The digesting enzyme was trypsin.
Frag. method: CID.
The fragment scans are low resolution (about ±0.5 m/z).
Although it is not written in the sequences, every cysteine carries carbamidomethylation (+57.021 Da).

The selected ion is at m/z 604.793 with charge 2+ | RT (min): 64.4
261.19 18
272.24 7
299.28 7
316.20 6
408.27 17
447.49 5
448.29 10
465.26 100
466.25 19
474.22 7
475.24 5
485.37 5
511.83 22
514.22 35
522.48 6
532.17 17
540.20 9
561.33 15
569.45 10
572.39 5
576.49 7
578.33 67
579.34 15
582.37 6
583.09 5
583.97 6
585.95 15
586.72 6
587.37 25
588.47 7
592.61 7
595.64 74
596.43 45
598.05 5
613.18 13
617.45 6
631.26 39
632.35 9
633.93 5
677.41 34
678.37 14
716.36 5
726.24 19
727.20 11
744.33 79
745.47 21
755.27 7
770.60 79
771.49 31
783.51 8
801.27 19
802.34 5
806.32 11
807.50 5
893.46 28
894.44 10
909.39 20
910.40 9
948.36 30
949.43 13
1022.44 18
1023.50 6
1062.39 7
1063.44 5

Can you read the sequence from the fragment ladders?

The precursor appears at m/z 604.793 with charge 2+; its neutral mass is 1207.571 Da.

y ions: C-terminus first, starting mass water plus a proton (19.018):
y2 261.19: +242.17 = possibly E + L/I, or K/Q + N
y3 408.27: +147.08 = F
y4 465.26: +56.99 = G
y5 578.33: +113.07 = L/I
y6 677.41: +99.08 = V
y7 806.32: +128.91 = E
y8 893.46: +87.14 = S
y9 1022.44: +128.98 = E
The whole peptide (MH+) lies 186.14 above the last y ion, matching possibly W, or A + D, or E + G, or S + V

b ladder as read from the N-terminus, with a proton (1.007) as the base:
b 316.20: +315.19 = possibly E + W
b 532.17: +215.97 = possibly D + T, or E + S
b 631.26: +99.09 = V
b 744.33: +113.07 = L/I
b 801.27: +56.94 = G
b 948.36: +147.09 = F
b 1062.39: +114.03 = N
From the last b ion to the whole peptide (MH+ - H2O): 128.18 = K/Q

Reading, N- to C-terminus: [gap 186.14]ESEVLGFN(K/Q) (unresolved stretches are given as masses). Read L as L or I.

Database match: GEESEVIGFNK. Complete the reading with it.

186.14: GE, 186.064 by calculation
The peptide's calculated mass is 1207.572 Da.

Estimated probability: 99%
Peaks accounted for:
mz,ion
261.19,y2
316.20,b3
408.27,y3
448.29,y4-NH3
465.26,y4
466.25,y4 isotope
511.83,y9²⁺
514.22,b5-H2O
532.17,b5
561.33,y5-NH3
576.49,y10²⁺
578.33,y5
579.34,y5 isotope
595.64,precursor-H2O²⁺
613.18,b6-H2O
631.26,b6
632.35,b6 isotope
677.41,y6
678.37,y6 isotope
716.36,a7
726.24,b7-H2O
727.20,b7-H2O isotope
744.33,b7
745.47,b7 isotope
801.27,b8
802.34,b8 isotope
806.32,y7
807.50,y7 isotope
893.46,y8
894.44,y8 isotope
948.36,b9
949.43,b9 isotope
1022.44,y9
1023.50,y9 isotope
1062.39,b10
1063.44,b10 isotope